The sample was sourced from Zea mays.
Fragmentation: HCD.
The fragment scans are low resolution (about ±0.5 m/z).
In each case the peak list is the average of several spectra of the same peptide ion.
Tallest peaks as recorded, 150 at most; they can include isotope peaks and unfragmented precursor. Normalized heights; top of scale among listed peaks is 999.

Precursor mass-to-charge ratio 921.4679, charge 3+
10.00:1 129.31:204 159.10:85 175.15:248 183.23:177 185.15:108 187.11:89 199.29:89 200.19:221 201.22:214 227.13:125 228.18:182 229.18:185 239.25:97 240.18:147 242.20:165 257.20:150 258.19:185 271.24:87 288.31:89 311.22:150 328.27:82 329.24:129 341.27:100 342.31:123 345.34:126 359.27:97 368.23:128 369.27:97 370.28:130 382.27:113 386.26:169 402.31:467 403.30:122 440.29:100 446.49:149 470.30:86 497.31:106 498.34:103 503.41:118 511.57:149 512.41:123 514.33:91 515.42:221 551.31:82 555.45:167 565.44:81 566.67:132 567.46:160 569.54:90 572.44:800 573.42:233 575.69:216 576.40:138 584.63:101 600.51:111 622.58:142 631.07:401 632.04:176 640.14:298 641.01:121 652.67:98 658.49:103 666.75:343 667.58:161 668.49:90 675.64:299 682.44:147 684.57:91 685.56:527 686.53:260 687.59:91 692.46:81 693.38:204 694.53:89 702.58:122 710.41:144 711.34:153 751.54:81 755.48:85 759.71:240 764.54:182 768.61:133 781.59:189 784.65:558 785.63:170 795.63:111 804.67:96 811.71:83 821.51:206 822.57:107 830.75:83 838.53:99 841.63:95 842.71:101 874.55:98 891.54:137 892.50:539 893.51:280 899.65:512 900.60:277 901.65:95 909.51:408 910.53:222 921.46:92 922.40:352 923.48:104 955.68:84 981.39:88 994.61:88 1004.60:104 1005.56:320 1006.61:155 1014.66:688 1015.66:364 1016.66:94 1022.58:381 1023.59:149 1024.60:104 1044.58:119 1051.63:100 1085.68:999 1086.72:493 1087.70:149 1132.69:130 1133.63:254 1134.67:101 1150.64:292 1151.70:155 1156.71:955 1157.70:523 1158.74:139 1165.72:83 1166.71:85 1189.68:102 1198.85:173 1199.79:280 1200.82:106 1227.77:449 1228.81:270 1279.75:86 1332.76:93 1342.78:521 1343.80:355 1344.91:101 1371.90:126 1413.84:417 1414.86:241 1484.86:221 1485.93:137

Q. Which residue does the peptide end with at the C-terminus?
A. R = arginine.

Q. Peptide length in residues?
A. 28 residues long.

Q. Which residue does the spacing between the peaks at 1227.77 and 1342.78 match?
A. The gap is 115.01, which matches aspartate (D), residue mass 115.03.

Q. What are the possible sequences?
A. QVMVHDAGALQQAADAAADDVLGLGGLR [0.99]

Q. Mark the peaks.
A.
175.15: y1
288.31: y2
345.34: y3
402.31: y4
515.42: y5
572.44: y6
685.56: y7
784.65: y8
899.65: y9
1014.66: y10
1085.68: y11
1156.71: y12
1227.77: y13
1342.78: y14
1413.84: y15
1484.86: y16
228.18: b2
359.27: b3
710.41: b6
838.53: b8
909.51: b9
1022.58: b10
1150.64: b11
640.14: b12^2+
675.64: b13^2+
768.61: b15^2+
271.24: y2-NH3
328.27: y3-NH3
555.45: y6-NH3
341.27: b3-H2O
440.29: b4-H2O
693.38: b6-NH3
891.54: b9-H2O
892.50: b9-NH3
1004.60: b10-H2O
1005.56: b10-NH3
1132.69: b11-H2O
1133.63: b11-NH3
1332.76: b13-NH3
200.19: a2
682.44: a6
994.61: a10
403.30: y4 isotope
573.42: y6 isotope
686.53: y7 isotope
694.53: b6-NH3 isotope
785.63: y8 isotope
893.51: b9-NH3 isotope
900.60: y9 isotope
910.53: b9 isotope
1006.61: b10-NH3 isotope
1015.66: y10 isotope
1023.59: b10 isotope
1086.72: y11 isotope
1134.67: b11-NH3 isotope
1151.70: b11 isotope
1157.70: y12 isotope
1228.81: y13 isotope
1343.80: y14 isotope
1414.86: y15 isotope
1485.93: y16 isotope

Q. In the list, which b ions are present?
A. b2, b3, b6, b8, b9, b10, b11, b12, b13 and b15.

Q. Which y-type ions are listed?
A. y1, y2, y3, y4, y5, y6, y7, y8, y9, y10, y11, y12, y13, y14, y15 and y16.

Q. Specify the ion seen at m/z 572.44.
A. The signal at m/z 572.44 corresponds to y6, namely the last 6 residues (GLGGLR), charge 1+.

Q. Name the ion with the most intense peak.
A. m/z 1085.68 corresponds to y11, i.e. the last 11 residues (ADDVLGLGGLR), charge 1+.